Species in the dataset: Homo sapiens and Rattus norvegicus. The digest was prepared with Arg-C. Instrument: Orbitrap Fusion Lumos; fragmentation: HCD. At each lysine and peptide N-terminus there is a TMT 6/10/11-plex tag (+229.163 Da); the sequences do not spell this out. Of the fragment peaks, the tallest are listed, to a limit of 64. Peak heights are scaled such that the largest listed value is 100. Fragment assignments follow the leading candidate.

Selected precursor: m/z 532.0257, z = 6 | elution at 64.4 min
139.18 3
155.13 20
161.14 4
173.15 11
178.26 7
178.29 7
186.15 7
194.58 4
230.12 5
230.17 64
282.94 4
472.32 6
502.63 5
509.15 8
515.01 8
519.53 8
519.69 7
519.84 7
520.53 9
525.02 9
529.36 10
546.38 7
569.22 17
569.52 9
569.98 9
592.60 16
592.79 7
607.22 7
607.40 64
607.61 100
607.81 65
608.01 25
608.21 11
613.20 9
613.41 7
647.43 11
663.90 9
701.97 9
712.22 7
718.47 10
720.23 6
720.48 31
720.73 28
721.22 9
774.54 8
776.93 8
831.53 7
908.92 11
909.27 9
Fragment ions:
mz,ion
230.17,whole tag
647.43,y_4
718.47,y_5
529.36,y_3-NH3
546.38,y_3
Possible identities:
- IAKLEKAKAKELATKLG, low
Neutral mass: 3186.111 Da